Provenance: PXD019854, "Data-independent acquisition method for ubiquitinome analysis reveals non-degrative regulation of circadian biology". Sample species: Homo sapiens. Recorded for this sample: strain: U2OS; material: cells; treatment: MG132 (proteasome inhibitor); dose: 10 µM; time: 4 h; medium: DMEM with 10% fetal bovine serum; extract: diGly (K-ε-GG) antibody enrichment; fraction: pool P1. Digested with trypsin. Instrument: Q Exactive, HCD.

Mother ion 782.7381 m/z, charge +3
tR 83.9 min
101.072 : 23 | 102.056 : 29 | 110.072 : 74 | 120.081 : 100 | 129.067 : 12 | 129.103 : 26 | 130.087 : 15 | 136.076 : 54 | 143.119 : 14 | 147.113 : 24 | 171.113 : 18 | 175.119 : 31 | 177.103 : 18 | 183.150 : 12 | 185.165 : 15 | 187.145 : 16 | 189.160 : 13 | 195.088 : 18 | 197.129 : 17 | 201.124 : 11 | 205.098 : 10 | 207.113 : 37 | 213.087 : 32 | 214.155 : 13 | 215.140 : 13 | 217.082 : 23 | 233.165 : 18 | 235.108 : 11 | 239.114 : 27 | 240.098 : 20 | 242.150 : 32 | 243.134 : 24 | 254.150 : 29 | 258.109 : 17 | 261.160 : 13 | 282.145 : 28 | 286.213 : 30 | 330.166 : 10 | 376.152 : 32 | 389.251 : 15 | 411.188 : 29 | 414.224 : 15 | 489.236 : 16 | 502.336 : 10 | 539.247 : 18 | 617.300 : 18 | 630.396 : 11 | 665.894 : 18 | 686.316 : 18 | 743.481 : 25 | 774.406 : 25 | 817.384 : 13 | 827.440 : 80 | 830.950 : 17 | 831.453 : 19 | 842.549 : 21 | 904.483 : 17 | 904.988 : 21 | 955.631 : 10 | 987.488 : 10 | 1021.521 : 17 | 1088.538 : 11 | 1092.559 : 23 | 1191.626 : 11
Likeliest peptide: (pyro)-QGLEQFINK(gg)VAGHPLAQNER
Confidence: very strong
Modified residues: cyclisation to pyroglutamate on the N-terminus and a diglycine remnant of ubiquitin on K9
Formula: C102H160N32O32
Cleavages seen: 11 of 19
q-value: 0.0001
Protein's organism: Homo sapiens
Measured neutral mass: 2345.192 Da
Order not shown by the fragments: Q1-L3, N8-K9, G12-H13, P14-L15, A16-E19
Ions assigned: imm(F) = 120.081 | y7 = 827.440 | imm(H) = 110.072 | y1 = 175.119 | imm(E) = 102.056 | a3 = 254.150 | b4 = 411.188 | b3 = 282.145 | y13 2+ = 774.406 | y10 = 1092.559 | imm(Q) = 101.072 | y15 2+ isotope = 904.988 | y14 2+ isotope = 831.453 | y5 = 617.300 | b5 = 539.247 | b6 = 686.316 | y14 2+ = 830.950 | y9 = 1021.521 | y15 2+ = 904.483 | y7 2+ = 414.224 | y11 = 1191.626